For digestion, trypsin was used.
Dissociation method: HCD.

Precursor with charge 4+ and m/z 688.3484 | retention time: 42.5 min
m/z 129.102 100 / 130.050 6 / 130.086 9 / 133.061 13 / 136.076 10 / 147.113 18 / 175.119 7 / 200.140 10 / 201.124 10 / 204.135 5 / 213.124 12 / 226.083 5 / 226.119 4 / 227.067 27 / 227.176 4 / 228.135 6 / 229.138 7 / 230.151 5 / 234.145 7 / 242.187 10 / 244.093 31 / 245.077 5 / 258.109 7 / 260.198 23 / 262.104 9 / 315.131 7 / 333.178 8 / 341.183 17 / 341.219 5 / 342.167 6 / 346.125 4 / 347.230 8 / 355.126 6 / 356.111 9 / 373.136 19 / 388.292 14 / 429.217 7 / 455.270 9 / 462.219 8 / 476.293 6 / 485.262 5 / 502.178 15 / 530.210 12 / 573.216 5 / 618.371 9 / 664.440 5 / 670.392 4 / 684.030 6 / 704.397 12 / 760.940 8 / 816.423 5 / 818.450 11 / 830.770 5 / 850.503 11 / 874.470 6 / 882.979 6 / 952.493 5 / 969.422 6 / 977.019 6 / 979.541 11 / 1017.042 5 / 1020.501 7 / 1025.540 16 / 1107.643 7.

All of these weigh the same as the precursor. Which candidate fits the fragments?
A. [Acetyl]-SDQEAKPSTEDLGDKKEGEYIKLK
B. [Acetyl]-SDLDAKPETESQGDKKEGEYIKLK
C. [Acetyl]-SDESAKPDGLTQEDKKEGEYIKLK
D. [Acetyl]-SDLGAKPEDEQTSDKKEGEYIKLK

Candidate A.

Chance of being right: 99%
Fragment annotation: 129.102 [y1-H2O] | 244.093 [int DQ] | 227.067 [b2-H2O] | 260.198 [y2] | 373.136 [b3] | 147.113 [y1] | 1025.540 [y18++] | 502.178 [b4] | 388.292 [y3] | 704.397 [y12++] | 530.210 [int PSTED] | 979.541 [y8] | 850.503 [y7] | 818.450 [y14++] | 200.140 [int AK] | 242.187 [y2-H2O] | 136.076 [Imm-Y] | 356.111 [b3-NH3] | 130.086 [y1-NH3] | 618.371 [y10++] | 760.940 [y13++] | 1107.643 [y9] | 258.109 [int QE] | 130.050 [b1] | 882.979 [y15++] | 969.422 [b9-NH3] | 977.019 [y17++] | 355.126 [b3-H2O] | 684.030 [y18+++] | 245.077 [b2] | 573.216 [b5] | 664.440 [y5] | 346.125 [int TED]